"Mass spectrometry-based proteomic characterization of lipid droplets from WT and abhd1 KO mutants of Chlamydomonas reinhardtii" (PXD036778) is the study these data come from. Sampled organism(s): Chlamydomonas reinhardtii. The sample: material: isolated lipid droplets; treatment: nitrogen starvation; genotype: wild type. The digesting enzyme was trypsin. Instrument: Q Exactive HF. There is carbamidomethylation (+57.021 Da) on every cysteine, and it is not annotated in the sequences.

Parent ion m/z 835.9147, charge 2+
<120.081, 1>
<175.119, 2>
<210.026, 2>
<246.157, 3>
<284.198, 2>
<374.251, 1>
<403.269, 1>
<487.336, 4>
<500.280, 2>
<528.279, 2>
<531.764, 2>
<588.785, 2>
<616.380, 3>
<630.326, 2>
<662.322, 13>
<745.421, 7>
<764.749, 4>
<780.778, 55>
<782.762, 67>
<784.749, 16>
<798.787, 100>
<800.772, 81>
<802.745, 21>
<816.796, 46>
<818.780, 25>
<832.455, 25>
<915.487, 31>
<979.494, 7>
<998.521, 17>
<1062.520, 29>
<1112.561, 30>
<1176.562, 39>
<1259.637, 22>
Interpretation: LGIFNM(ox)M(ox)SEELKAR
Estimated probability: 90%
Mods: oxidation on M6 and oxidation on M7
Formula: C71H119N19O23S2
Monoisotopic mass: 1669.8168 Da
Explained intensity: 13%
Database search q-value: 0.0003
Order not shown by the fragments: L1-I3, F4-M6
Fragment matches:
<120.081, 1> immonium F
<175.119, 2> y1
<210.026, 2> ?
<246.157, 3> y2
<284.198, 2> b3
<374.251, 1> y3
<403.269, 1> ?
<487.336, 4> y4
<500.280, 2> ?
<528.279, 2> b5-17
<531.764, 2> ?
<588.785, 2> ?
<616.380, 3> y5
<630.326, 2> ?
<662.322, 13> ?
<745.421, 7> y6
<764.749, 4> ?
<780.778, 55> ?
<782.762, 67> ?
<784.749, 16> ?
<798.787, 100> ?
<800.772, 81> ?
<802.745, 21> ?
<816.796, 46> ?
<818.780, 25> ?
<832.455, 25> y7
<915.487, 31> y8-64
<979.494, 7> y8
<998.521, 17> ?
<1062.520, 29> ?
<1112.561, 30> ?
<1176.562, 39> ?
<1259.637, 22> ?